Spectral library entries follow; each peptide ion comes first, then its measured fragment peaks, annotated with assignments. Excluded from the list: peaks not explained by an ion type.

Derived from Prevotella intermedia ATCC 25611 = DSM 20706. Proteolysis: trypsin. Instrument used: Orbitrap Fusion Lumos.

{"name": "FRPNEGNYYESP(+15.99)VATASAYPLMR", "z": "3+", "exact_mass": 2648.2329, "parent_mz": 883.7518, "ions": {"120.081": [3267, "imm. F"], "136.076": [10000, "imm. Y"], "175.119": [2457, "y1"], "284.160": [1415, "int P(+15.99)VA"], "287.151": [2118, "b2-NH3"], "304.177": [1707, "b2"], "489.726": [1169, "b8++"], "490.225": [1399, "b8++ isotope"], "499.271": [1348, "y4-NH3"], "516.297": [2603, "y4"], "679.362": [2871, "y5"], "750.395": [1644, "y6"], "815.379": [1204, "b7"], "837.429": [6523, "y7"], "908.466": [4900, "y8"], "950.449": [1311, "a8"], "978.442": [2312, "b8"], "1009.513": [5410, "y9"], "1080.551": [5762, "y10"], "1141.504": [1337, "b9"], "1270.552": [2729, "b10"], "1329.591": [1284, "a11"], "1339.574": [1718, "b11-H2O"], "1357.582": [2808, "b11"]}}
Confidence in the match: probable